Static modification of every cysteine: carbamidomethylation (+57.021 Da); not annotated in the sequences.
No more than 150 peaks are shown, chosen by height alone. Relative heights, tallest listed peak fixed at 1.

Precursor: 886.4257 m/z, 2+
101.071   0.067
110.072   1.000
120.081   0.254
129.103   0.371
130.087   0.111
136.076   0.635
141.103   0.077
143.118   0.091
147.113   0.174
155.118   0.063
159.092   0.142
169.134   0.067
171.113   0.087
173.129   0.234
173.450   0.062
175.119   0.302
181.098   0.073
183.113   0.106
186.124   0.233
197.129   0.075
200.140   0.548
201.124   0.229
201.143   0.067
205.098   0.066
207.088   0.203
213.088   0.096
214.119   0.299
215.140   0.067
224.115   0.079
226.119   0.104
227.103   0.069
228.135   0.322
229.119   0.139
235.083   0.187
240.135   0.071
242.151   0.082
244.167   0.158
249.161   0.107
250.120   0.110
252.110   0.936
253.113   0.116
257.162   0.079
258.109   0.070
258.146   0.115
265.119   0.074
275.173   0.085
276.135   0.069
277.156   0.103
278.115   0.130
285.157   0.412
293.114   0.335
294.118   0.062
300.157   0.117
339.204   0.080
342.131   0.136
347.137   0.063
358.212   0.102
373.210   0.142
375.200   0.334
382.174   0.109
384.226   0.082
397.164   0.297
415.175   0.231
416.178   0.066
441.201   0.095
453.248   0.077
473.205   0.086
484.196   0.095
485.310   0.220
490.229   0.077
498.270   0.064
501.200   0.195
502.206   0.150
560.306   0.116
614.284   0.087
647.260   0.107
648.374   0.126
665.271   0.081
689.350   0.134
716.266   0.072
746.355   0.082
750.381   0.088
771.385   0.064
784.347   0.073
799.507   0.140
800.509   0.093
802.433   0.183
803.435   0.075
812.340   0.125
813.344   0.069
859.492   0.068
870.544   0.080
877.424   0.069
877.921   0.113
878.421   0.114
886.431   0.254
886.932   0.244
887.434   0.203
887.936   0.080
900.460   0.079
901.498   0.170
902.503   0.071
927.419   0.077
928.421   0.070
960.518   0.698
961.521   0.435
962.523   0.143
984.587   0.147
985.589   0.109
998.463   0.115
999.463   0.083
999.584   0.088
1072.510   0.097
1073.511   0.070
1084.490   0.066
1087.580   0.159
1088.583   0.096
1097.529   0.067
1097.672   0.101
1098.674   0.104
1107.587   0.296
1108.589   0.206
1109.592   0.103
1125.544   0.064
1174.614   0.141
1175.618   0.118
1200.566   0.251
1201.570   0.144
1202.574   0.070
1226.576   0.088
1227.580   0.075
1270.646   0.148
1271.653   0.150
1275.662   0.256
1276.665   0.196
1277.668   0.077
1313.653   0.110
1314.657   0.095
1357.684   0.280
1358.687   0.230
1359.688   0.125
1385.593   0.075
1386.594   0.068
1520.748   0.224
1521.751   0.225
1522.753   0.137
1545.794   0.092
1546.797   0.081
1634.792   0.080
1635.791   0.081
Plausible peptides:
- HNYSYFPIFIDAER (99%)
Modified residues: none; Calculated monoisotopic mass: 1770.8366 Da; Intensity explained: 44%; Backbone bonds with an ion: 10 of 13; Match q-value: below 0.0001; Measured neutral mass: 1770.837 Da; Stretches of unproven order: P7-I8, F9-I10, A12-E13
Fragment ions: 175.119 -> y(1), 375.200 -> y(3), 490.229 -> y(4), 750.381 -> y(6), 960.518 -> y(8), 1107.587 -> y(9), 1270.646 -> y(10), 1357.684 -> y(11), 1520.748 -> y(12), 1634.792 -> y(13), 252.110 -> b(2), 415.175 -> b(3), 665.271 -> b(5), 812.340 -> b(6), 473.205 -> y(4)-NH3, 235.083 -> b(2)-NH3, 397.164 -> b(3)-H2O, 484.196 -> b(4)-H2O, 647.260 -> b(5)-H2O, 224.115 -> a(2), 784.347 -> a(6), 877.424 -> p-H2O++, 877.921 -> p-NH3++, 886.431 -> p++, 300.157 -> internal IDA, 110.072 -> H immonium, 120.081 -> F immonium, 136.076 -> Y immonium, 253.113 -> b(2) iso1, 416.178 -> b(3) iso1, 813.344 -> b(6) iso1, 878.421 -> p-NH3++ iso1, 886.932 -> p++ iso1, 887.434 -> p++ iso2, 887.936 -> p++ iso3, 961.521 -> y(8) iso1, 962.523 -> y(8) iso2, 1108.589 -> y(9) iso1, 1109.592 -> y(9) iso2, 1271.653 -> y(10) iso1, 1358.687 -> y(11) iso1, 1359.688 -> y(11) iso2, 1521.751 -> y(12) iso1, 1522.753 -> y(12) iso2, 1635.791 -> y(13) iso1
Another precursor seems to contribute: NLGGGVTSWVLETTNPK (2+, m/z 886.96): 147.113 -> y(1), 228.135 -> b(2), 244.167 -> y(2), 285.157 -> b(3), 358.212 -> y(3), 498.270 -> b(6), 560.306 -> y(5), 689.350 -> y(6), 802.433 -> y(7), 901.498 -> y(8), 1087.580 -> y(9), 1174.614 -> y(10), 1275.662 -> y(11), 1545.794 -> y(15)

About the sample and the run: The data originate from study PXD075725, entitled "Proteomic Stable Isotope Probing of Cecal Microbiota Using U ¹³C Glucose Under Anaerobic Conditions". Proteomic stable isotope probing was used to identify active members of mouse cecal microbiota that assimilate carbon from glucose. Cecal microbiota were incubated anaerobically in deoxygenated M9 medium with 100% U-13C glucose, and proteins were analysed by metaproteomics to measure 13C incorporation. The sample: organism: mouse cecal microbiota; treatment: 100% U-13C glucose labelling; medium: deoxygenated M9 medium with 0.3 g/L sodium thioglycolate; setting: anaerobic incubation. Proteins were digested with trypsin. For these measurements the instrument was Orbitrap Fusion Lumos and fragmentation was done by HCD.